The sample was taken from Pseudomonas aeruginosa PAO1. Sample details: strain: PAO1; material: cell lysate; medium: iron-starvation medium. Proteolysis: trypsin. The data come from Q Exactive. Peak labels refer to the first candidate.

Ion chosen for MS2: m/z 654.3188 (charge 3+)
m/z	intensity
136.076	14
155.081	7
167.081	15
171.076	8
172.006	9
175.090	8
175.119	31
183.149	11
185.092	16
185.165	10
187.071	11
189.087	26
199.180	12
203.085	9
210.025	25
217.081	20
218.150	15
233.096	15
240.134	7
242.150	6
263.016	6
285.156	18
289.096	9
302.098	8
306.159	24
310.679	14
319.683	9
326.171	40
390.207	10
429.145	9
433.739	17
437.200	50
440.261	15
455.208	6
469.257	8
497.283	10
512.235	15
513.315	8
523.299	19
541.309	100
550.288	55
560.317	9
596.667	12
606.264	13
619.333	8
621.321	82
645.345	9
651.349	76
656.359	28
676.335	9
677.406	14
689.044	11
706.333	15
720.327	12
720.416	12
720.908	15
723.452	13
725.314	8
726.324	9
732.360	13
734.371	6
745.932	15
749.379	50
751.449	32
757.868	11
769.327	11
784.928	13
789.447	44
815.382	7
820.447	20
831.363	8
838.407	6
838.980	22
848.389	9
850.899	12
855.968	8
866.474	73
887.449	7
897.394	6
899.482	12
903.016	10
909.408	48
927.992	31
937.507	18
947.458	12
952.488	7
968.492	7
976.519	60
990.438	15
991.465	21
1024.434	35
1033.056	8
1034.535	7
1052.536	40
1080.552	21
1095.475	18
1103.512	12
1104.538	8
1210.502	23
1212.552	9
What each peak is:
167.08 int PS-18
175.12 y1
185.09 int PS
187.07 int DA
289.10 int C[Carbamidomethyl]Q
302.10 int DAD
306.16 y2
310.68 b6-18^2
319.68 b6^2
326.17 int PLD
433.74 b8^2
437.20 y3
440.26 b4
455.21 y7^2
469.26 b9^2
512.24 int PLDAD
513.32 a5
523.30 b5-18
541.31 b5
550.29 y4
621.32 y5
706.33 b13^2
723.45 a7
732.36 y6-17
749.38 y6
751.45 b7
866.47 b8
909.41 y7
937.51 b9
1024.43 y8
1034.54 b10-18
1052.54 b10
1095.48 y9
1210.50 y10
Proposed peptide: RPSVTPLDADC[Carbamidomethyl]QALMMR, 0.99
PTMs: carbamidomethylation on C11; Elemental formula: C80H137N25O26S3; Calculated mass: 1959.9329 Da; Share of listed intensity explained: 50%; Backbone bonds with an ion: 13 of 16; Protein's organism: Pseudomonas aeruginosa; Order not shown by the fragments: R1-V4